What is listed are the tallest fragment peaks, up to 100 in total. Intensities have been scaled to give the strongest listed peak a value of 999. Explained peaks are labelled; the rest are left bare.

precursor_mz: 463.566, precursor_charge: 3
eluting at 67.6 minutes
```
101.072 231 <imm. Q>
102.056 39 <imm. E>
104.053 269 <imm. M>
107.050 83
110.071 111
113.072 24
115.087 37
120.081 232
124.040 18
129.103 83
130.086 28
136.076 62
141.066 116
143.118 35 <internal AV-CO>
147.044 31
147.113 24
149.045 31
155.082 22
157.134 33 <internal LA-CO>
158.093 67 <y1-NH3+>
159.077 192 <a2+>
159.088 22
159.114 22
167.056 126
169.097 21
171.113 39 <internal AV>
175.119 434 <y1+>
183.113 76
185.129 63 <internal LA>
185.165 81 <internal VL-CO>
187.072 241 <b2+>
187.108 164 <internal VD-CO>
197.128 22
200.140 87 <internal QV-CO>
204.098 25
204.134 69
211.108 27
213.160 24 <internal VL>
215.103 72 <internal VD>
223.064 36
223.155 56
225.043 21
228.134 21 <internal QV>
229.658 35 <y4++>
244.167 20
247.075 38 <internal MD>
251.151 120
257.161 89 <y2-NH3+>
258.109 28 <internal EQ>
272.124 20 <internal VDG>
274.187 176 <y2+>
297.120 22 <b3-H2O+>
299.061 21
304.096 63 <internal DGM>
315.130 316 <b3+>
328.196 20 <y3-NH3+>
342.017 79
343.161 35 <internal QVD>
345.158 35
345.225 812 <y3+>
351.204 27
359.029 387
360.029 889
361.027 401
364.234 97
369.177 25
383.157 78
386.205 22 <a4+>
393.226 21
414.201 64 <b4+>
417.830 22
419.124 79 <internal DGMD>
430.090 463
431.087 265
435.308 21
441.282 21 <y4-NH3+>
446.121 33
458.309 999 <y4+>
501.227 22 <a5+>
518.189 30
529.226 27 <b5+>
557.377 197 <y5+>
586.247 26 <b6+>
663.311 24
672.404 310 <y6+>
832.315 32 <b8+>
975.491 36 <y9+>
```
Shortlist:
- GEQVDGMDVLAVR (0.99)
Bonds covered: 11 of 12; Protein: Pyruvate dehydrogenase E1 component subunit alpha (pdhA, A1B8W4); Location: 213-225; Order taken from the database: G1-E2

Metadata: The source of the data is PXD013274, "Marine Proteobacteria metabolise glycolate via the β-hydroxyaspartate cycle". Sample origin: Paracoccus denitrificans PD1222. Experimental condition: strain: PD1222; material: cells; time: mid-exponential phase; extract: SDS lysate, tryptic peptides (SP3). The protein sample was treated with trypsin for digestion. Data acquired on Q Exactive.